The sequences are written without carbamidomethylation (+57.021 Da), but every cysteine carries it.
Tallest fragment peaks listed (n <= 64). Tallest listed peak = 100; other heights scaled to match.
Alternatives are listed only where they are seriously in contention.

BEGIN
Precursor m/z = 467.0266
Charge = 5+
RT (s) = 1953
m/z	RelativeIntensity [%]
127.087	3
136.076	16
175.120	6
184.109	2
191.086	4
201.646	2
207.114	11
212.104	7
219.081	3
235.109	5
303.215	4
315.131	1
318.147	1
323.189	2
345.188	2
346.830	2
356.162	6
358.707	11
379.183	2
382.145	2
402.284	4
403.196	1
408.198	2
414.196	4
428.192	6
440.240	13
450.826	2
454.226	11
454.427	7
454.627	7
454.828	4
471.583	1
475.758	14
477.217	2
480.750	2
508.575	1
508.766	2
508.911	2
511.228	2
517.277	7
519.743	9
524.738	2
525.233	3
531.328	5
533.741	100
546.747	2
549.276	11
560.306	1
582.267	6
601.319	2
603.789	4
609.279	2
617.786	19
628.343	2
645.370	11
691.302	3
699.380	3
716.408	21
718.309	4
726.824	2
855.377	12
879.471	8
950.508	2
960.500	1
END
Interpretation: GPYREDHPNPAM[+15.9949]AYANEVKR
Reliability: firm
Elemental formula: C100H151N31O32S
Matched intensity: 87%
Cleavages seen: 13 of 19
Protein match: 5-phosphohydroxy-L-lysine phospho-lyase (PHYKPL, Q8IUZ5)
Location: 176-195
Species: Homo sapiens
Measured neutral mass: 2330.097 Da
Order taken from the database: G1-Y3, R4-H7, P8-N9
Identified fragments:
mz,ion
127.087,a2
136.076,Y immonium
175.120,y1
184.109,int(PN-CO)
191.086,int(AM[+15.9949]-CO)
201.646,y3²⁺
207.114,int(AY-CO)
212.104,int(PN)
219.081,int(AM[+15.9949])
235.109,int(AY)
303.215,y2
315.131,int(ANE)
318.147,b3
323.189,y5²⁺
356.162,b9³⁺
358.707,y6²⁺
382.145,int(M[+15.9949]AY)
402.284,y3
428.192,b7²⁺
440.240,y7²⁺
454.226,precursor-CH4SO⁵⁺
454.427,precursor-CH4SO⁵⁺ isotope
454.627,precursor-CH4SO⁵⁺ 2nd isotope
454.828,precursor-CH4SO⁵⁺ 3rd isotope
475.758,y8²⁺
517.277,y9-CH4SO²⁺
524.738,b9-H2O²⁺
531.328,y4
533.741,b9²⁺
549.276,y9²⁺
582.267,b10²⁺
617.786,b11²⁺
628.343,y5-NH3
645.370,y5
691.302,b12²⁺
699.380,y6-NH3
716.408,y6
726.824,b13²⁺
855.377,b7
879.471,y7
950.508,y8

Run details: The analysed material came from Homo sapiens. Cleavage enzyme: trypsin. Fragmentation: HCD.